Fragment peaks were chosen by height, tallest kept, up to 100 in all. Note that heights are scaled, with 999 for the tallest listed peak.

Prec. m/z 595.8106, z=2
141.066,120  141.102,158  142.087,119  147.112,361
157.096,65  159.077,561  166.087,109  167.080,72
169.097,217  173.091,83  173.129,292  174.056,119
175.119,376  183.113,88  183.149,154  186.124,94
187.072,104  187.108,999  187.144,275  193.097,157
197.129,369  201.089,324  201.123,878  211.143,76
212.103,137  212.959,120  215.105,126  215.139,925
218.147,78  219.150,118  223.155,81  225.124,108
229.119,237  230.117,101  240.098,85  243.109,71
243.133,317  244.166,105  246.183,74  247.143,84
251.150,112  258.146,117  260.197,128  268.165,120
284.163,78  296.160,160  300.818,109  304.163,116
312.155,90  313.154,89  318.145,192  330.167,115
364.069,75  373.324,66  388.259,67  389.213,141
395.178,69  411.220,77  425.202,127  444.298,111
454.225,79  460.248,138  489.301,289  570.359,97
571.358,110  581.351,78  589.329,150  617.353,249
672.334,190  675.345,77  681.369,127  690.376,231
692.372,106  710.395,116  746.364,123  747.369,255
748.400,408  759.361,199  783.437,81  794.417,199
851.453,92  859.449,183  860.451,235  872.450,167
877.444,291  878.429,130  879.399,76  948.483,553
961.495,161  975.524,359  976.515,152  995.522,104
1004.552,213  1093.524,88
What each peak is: y1 = 147.112, a2 = 215.139, b2-H2O = 225.124, b2 = 243.133, y2 = 260.197, b3-H2O = 296.160, y3 = 388.259, b4-H2O = 425.202, y4 = 489.301, y5 = 617.353, y6 = 748.400, y7-H2O = 859.449, y7 = 877.444, y8 = 948.483
Possible peptides:
1. ELAEMQTQLK (prob. 0.99)
Mods: none
Formula: C50H87N13O18S
Precursor error: +4.5 ppm
Share of listed intensity explained: 24%
Bond coverage: 8 of 9
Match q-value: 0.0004
From protein: Cingulin-like 1 (Cgnl1, A0ABK0LKA5)
Protein positions: 978-987
Taxon: Rattus norvegicus
Measured neutral mass: 1189.607 Da

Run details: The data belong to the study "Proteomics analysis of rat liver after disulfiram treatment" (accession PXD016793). The sample material stems from Rattus norvegicus. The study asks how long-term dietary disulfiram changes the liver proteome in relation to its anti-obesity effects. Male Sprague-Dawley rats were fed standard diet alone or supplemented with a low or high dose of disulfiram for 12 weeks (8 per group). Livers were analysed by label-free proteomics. Conditions of this sample: strain: Sprague-Dawley; material: liver; treatment: disulfiram; dose: 100 mg/kg body weight; medium: standard diet; time: 12 weeks. Digestion enzyme: trypsin. Setup: Q Exactive, HCD.